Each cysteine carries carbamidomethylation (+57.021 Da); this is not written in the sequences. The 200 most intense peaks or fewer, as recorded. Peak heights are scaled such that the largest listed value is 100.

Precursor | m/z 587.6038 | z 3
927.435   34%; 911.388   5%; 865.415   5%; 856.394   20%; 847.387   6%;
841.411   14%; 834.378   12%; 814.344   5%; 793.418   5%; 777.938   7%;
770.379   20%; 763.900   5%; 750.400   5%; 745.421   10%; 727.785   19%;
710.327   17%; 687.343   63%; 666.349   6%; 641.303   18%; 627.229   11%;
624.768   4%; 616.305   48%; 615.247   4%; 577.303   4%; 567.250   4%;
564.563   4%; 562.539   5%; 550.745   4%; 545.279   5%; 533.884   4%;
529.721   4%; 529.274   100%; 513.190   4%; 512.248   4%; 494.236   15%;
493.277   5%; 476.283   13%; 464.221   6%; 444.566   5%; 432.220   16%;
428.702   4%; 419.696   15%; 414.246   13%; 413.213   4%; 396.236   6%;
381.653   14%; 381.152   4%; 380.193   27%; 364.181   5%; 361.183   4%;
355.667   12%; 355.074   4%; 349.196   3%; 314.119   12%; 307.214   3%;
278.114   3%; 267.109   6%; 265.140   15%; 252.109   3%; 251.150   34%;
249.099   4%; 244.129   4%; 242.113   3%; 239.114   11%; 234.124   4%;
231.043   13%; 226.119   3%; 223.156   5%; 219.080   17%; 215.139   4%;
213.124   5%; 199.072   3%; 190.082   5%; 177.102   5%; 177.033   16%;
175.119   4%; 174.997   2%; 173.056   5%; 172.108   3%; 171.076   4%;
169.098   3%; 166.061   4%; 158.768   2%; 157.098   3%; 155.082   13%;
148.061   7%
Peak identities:
m/z 529.27: y5
m/z 687.34: y7
m/z 616.31: y6
m/z 927.44: b8
m/z 251.15: b2
m/z 380.19: b3
m/z 856.39: b7
m/z 770.38: y8-CH4SO
m/z 641.30: b5
m/z 219.08: int(AM[+15.9949])
m/z 710.33: b6-H2O
m/z 432.22: y4
m/z 265.14: y5++
m/z 494.24: b4
m/z 419.70: b7-H2O++
m/z 841.41: y9-CH4SO
m/z 834.38: y8
m/z 355.67: b6-H2O++
m/z 239.11: int(HE-CO)
m/z 396.24: int(PAAR)
m/z 464.22: b8++
m/z 267.11: int(HE)
m/z 223.16: a2
m/z 512.25: y5-NH3
m/z 249.10: int(HE-H2O)
m/z 428.70: b7++
m/z 361.18: y3
m/z 381.15: int(HEN)
m/z 169.10: int(PA)
Call: IHENFSQAM[+15.9949]ASPAARD (0.99)
Mods: oxidation on M9 | Precursor mass error: -3.0 ppm | Bonds covered: 11 of 15 | Species: Mus musculus | Residues the ladder does not order: I1-H2, S6-Q7, A14-D16

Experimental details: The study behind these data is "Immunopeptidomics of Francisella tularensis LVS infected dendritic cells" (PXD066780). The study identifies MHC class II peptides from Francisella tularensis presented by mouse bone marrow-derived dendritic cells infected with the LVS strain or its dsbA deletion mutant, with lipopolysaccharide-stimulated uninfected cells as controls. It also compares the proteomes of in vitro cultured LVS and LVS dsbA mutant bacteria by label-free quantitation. Protease treatment was omitted before the peptides were measured. The spectra were recorded on Q Exactive.